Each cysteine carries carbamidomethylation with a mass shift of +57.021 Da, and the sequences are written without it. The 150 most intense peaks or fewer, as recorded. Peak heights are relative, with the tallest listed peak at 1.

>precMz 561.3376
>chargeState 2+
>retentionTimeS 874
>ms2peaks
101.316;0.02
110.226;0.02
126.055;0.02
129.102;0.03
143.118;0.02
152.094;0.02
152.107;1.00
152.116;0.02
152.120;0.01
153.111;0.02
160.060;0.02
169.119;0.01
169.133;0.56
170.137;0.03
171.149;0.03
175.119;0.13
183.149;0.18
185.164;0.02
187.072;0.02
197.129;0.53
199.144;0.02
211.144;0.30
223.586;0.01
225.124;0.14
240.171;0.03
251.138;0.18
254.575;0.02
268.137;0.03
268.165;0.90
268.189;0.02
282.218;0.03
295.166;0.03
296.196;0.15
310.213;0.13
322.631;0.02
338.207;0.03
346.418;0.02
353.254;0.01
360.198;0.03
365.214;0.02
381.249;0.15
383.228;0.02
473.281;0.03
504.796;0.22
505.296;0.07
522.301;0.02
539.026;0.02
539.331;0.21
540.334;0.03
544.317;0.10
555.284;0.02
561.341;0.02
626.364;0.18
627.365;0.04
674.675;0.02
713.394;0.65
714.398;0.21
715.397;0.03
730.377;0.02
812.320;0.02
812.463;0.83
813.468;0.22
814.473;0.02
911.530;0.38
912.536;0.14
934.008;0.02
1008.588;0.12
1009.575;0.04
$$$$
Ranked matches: {"IPVVSSPK[Crotonyl]AR": "secure, 99%"}
Formula: C51H88N14O14
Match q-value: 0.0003
Source protein: Glutamine synthetase (glnA, P0A9C7)
Location: 346-355
Protein's organism: Escherichia coli
Neutral mass: 1120.661 Da
Peak assignments: y1+ (175.119) | y4+ (539.331) | y5+ (626.364) | y6+ (713.394) | y7+ (812.463) | y8+ (911.530) | y9+ (1008.588) | y9++ (504.796) | b2+ (211.144) | b3+ (310.213) | y4-NH3+ (522.301) | a2+ (183.149) | a3+ (282.218) | prec++ (561.341) | internal PV-CO (169.133) | internal VV-CO (171.149) | internal PV (197.129) | internal VV (199.144) | internal K[Crotonyl]A-CO (240.171) | internal K[Crotonyl]A (268.165) | internal PVV (296.196) | internal PVVS (383.228) | internal PV-CO isotope (170.137) | y9++ isotope (505.296) | y4+ isotope (540.334) | y5+ isotope (627.365) | y6+ isotope (714.398) | y6+ 2nd isotope (715.397) | y7+ isotope (813.468) | y7+ 2nd isotope (814.473) | y8+ isotope (912.536)

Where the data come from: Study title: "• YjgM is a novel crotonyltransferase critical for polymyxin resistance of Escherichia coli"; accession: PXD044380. Source organism: Escherichia coli. Experimental condition: material: whole-cell protein; genotype: wild type; extract: crotonyl-lysine peptide enrichment. Proteolysis: trypsin. Acquisition details: instrument Q Exactive, fragmentation HCD.